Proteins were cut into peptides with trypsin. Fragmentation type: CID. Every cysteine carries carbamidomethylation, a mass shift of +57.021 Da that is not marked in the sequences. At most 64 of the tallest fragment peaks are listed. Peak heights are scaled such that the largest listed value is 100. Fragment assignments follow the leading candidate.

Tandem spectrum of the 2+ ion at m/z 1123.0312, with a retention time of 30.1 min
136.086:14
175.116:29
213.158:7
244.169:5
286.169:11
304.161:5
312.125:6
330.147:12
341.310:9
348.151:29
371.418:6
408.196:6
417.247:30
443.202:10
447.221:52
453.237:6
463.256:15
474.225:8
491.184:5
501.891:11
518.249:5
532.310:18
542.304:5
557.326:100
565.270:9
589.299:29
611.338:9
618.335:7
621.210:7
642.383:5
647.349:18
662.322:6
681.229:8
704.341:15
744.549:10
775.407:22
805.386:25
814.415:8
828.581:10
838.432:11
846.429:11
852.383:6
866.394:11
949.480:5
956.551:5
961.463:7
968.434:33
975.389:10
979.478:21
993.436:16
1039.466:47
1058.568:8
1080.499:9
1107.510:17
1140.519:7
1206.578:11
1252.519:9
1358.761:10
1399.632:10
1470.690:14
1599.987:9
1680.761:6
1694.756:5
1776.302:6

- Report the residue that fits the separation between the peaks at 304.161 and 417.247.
  The gap is 113.086, which matches leucine or isoleucine (L/I), residue mass 113.084.

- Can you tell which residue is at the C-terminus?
  Arginine [R].

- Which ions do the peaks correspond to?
  175.116 [y1], 304.161 [y2], 417.247 [y3], 589.299 [y5], 968.434 [y8], 1039.466 [y9], 1399.632 [y12], 348.151 [b3], 447.221 [b4], 647.349 [b6], 775.407 [b8], 846.429 [b9], 1107.510 [b11], 1206.578 [b12], 330.147 [b3-H2O], 542.304 [b5-H2O], 213.158 [int. VL], 463.256 [int. SYVL]

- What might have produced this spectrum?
  PSYVLSGAAM(ox)NVAYTDGDLER
Conf.: secure